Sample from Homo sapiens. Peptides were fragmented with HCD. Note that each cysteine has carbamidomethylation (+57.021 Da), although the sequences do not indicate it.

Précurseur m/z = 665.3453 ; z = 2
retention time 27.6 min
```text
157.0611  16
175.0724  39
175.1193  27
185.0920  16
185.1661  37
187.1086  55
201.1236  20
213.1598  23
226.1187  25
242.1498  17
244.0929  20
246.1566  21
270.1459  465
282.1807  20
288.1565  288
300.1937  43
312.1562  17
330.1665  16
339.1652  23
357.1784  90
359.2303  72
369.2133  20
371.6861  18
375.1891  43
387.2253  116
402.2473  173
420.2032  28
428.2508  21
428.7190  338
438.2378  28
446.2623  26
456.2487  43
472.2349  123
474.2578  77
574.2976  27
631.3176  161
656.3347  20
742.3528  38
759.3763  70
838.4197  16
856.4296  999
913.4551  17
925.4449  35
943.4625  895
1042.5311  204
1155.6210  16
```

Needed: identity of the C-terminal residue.
Arginine (R)

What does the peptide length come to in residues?
14 residues.

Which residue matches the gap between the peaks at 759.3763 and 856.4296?
Measured gap 97.0533 versus residue mass 97.0528: a match to proline (P).

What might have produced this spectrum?
SSLVSPQGGDGVAR
Posterior probability: 99%

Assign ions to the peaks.
175.1193 (y(1)), 246.1566 (y(2)), 402.2473 (y(4)), 574.2976 (y(6)), 631.3176 (y(7)), 759.3763 (y(8)), 856.4296 (y(9)), 428.7190 (y(9)^2), 943.4625 (y(10)), 472.2349 (y(10)^2), 1042.5311 (y(11)), 1155.6210 (y(12)), 175.0724 (b(2)), 288.1565 (b(3)), 387.2253 (b(4)), 474.2578 (b(5)), 742.3528 (y(8)-NH3), 838.4197 (y(9)-H2O), 420.2032 (y(9)-NH3^2), 925.4449 (y(10)-H2O), 157.0611 (b(2)-H2O), 270.1459 (b(3)-H2O), 369.2133 (b(4)-H2O), 456.2487 (b(5)-H2O), 359.2303 (a(4)), 446.2623 (a(5)), 656.3347 (precursor-H2O^2), 185.0920 (internal-SP), 185.1661 (internal-LV-CO), 187.1086 (internal-VS), 201.1236 (internal-SL), 213.1598 (internal-LV), 226.1187 (internal-PQ), 282.1807 (internal-SLV-H2O), 300.1937 (internal-SLV)

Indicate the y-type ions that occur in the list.
y1, y2, y4, y6, y7, y8, y9, y10, y11 and y12.

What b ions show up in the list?
b2, b3, b4 and b5.

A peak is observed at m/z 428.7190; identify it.
The ion at m/z 428.7190 is y(9)^2, corresponding to the last 9 residues (PQGGDGVAR), charge 2+.

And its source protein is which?
Sphingomyelin phosphodiesterase 3 (SMPD3, Q9NY59), residues 185 to 198.